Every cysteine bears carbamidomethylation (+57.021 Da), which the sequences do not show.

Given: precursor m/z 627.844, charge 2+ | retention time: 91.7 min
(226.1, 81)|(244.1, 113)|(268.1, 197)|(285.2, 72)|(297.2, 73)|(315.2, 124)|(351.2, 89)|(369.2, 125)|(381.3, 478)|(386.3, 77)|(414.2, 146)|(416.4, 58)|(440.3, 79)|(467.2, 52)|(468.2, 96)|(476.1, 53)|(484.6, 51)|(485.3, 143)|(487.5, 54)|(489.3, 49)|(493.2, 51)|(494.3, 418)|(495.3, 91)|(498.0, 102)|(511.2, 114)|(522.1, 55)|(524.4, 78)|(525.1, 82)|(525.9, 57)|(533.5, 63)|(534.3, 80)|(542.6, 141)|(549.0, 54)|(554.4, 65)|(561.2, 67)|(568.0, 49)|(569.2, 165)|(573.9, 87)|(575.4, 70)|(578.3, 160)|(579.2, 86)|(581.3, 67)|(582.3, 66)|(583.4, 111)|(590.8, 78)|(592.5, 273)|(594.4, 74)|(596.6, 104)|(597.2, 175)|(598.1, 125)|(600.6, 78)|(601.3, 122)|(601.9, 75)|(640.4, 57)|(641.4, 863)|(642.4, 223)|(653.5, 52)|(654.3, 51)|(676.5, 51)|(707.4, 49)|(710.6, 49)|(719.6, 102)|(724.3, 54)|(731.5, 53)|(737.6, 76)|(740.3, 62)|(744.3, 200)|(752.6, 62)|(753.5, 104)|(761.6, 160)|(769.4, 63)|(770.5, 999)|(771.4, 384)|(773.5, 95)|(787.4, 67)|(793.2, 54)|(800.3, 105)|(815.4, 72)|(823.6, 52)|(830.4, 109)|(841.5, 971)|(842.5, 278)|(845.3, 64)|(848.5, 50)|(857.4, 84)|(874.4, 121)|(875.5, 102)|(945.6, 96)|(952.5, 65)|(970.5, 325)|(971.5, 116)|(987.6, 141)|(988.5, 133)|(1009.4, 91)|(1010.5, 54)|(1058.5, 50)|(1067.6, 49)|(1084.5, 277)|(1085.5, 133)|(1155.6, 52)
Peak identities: 381.3 [y3]; 494.3 [y4]; 641.4 [y5]; 770.5 [y6]; 841.5 [y7]; 970.5 [y8]; 1084.5 [y9]; 1155.6 [y10]; 578.3 [y10^2+]; 285.2 [b3]; 414.2 [b4]; 485.3 [b5]; 874.4 [b8]; 987.6 [b9]; 753.5 [y6-NH3]; 823.6 [y7-H2O]; 952.5 [y8-H2O]; 1067.6 [y9-NH3]; 467.2 [b5-H2O]; 468.2 [b5-NH3]; 597.2 [b6-NH3]; 744.3 [b7-NH3]; 857.4 [b8-NH3]; 268.1 [y2 or b3-NH3]; 495.3 [y4 13C]; 642.4 [y5 13C]; 771.4 [y6 13C]; 842.5 [y7 13C]; 971.5 [y8 13C]; 1085.5 [y9 13C]
First choice: VANEAEFILSR[Label:13C(6)]
Confidence: 99%
PTMs: a heavy SILAC label on R11 | Intensity explained: 56% | Cleavages seen: 9 of 10 | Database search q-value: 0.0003 | Organism: Homo sapiens | Residues the ladder does not order: S10-R11

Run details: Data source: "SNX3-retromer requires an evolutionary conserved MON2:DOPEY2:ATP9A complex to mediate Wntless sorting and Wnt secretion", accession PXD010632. Sample source (organism): Homo sapiens. The study identifies interaction partners of the retromer-associated sorting nexin SNX3 in human cells to understand how SNX3-retromer sorts the Wnt chaperone Wntless. GFP, GFP-SNX3 and GFP-SNX12 expressing RPE-1 cells were SILAC-labelled, immunoisolated with GFP traps, pooled and analysed together in one multiplexed LC-MS/MS dataset. The sample: strain: RPE-1; material: cell lysate; extract: GFP nanotrap immunoprecipitation; silac channels: GFP (light), GFP-SNX3 (medium), GFP-SNX12 (heavy). Proteins were subjected to digestion with trypsin. Setup: LTQ Orbitrap Velos, CID. Fragment tolerance: 0.5 m/z.